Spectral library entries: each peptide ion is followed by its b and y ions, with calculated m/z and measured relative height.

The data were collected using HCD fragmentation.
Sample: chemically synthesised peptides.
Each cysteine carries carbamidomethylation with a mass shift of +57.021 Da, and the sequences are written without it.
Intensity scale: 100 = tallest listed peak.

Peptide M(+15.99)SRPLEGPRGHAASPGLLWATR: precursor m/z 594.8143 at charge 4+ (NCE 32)
"175.119","10" = y1
"267.145","4" = y4++
"276.167","5" = y2
"323.687","3" = y5++
"347.204","33" = y3
"412.208","9" = b11+++
"435.888","10" = b12+++
"457.266","26" = y8++
"459.567","6" = b13+++
"488.577","19" = b14+++
"500.782","3" = y9++
"533.283","100" = y4
"539.935","20" = b16+++
"577.630","3" = b17+++
"615.325","4" = b18+++
"617.809","34" = b11++
"646.367","58" = y5
"653.328","12" = b12++
"677.351","3" = b19+++
"688.846","25" = b13++
"701.030","2" = b20+++
"730.355","6" = b6
"732.362","54" = b14++
"759.451","11" = y6
"809.399","37" = b16++
"816.473","34" = y7
"865.941","19" = b17++
"913.525","29" = y8
"922.483","11" = b18++
"1000.557","7" = y9

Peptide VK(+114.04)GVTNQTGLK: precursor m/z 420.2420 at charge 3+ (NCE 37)
"147.113","100" = y1
"260.197","13" = y2
"317.218","55" = y3
"342.214","20" = b2
"399.235","53" = b3
"418.266","51" = y4
"498.303","17" = b4
"546.325","20" = y5
"599.351","14" = b5
"660.367","18" = y6
"761.415","9" = y7

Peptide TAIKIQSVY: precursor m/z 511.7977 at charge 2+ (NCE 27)
"173.092","34" = b2
"182.081","100" = y1
"281.150","10" = y2
"286.176","5" = b3
"328.211","3" = b6++
"368.182","2" = y3
"371.727","13" = b7++
"414.271","2" = b4
"421.261","2" = b8++
"496.240","2" = y4
"527.355","7" = b5
"609.324","2" = y5
"655.414","13" = b6
"737.419","15" = y6
"742.446","62" = b7
"841.514","40" = b8
"850.503","34" = y7
"921.540","2" = y8

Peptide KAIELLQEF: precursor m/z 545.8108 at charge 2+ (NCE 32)
"166.086","100" = y1
"200.139","4" = b2
"278.179","1" = b5++
"295.129","10" = y2
"313.223","17" = b3
"334.721","5" = b6++
"423.187","6" = y3
"442.266","19" = b4
"463.271","2" = b8++
"555.350","73" = b5
"668.434","68" = b6
"796.493","44" = b7
"925.535","27" = b8

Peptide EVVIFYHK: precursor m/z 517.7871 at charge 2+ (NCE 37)
"147.113","12" = y1
"229.118","58" = b2
"284.172","100" = y2
"328.187","10" = b3
"354.197","6" = y5++
"403.732","1" = y6++
"447.235","41" = y3
"594.303","77" = y4
"707.388","50" = y5
"806.456","33" = y6

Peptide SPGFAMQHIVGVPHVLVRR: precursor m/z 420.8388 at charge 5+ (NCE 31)
"175.119","44" = y1
"185.092","18" = b2
"242.114","7" = b3
"260.505","6" = y6+++
"292.856","24" = y7+++
"321.724","24" = y5++
"390.254","41" = y6++
"428.692","2" = b8++
"438.780","97" = y7++
"460.219","2" = b5
"461.289","29" = y12+++
"485.234","3" = b9++
"488.314","6" = y8++
"503.976","2" = y13+++
"516.825","64" = y9++
"543.373","13" = y4
"547.656","6" = y14+++
"563.279","2" = b11++
"566.359","100" = y10++
"571.335","30" = y15+++
"622.901","66" = y11++
"642.441","12" = y5
"691.431","36" = y12++
"719.318","3" = b7
"755.460","15" = y13++
"779.500","2" = y6
"876.553","9" = y7

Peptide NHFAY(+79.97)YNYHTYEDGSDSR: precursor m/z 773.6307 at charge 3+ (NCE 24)
"175.119","2" = y1
"252.109","50" = b2
"262.151","37" = y2
"399.178","14" = b3
"470.215","3" = b4
"521.231","11" = y5
"583.739","9" = y10++
"636.258","7" = y6
"645.740","17" = b9++
"665.271","3" = y11++
"696.264","10" = b10++
"765.301","9" = y7
"777.796","2" = b11++
"803.824","4" = y13++
"842.317","7" = b12++
"899.830","12" = b13++
"925.339","9" = y14++
"928.364","16" = y8
"960.857","33" = y15++
"990.351","3" = b7
"1029.370","56" = b16++
"1034.391","100" = y16++
"1153.414","7" = b8
"1166.471","6" = y10

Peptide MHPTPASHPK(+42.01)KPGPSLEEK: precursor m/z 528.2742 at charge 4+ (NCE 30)
"147.113","4" = y1
"269.107","84" = b2
"276.155","7" = y2
"351.687","1" = y6++
"417.903","2" = y11+++
"428.724","4" = y8++
"463.589","1" = y12+++
"516.279","2" = y14+++
"548.630","44" = y15+++
"582.312","8" = y16+++
"605.314","1" = y5
"612.314","1" = b17+++
"614.663","43" = y17+++
"626.351","25" = y11++
"655.328","1" = b18+++
"660.350","5" = y18+++
"694.880","3" = y12++
"702.367","2" = y6
"722.329","1" = b7
"738.396","4" = y13++
"759.388","2" = y7
"773.915","3" = y14++
"822.441","100" = y15++
"856.441","10" = y8
"872.965","11" = y16++
"984.536","2" = y9
"1251.694","4" = y11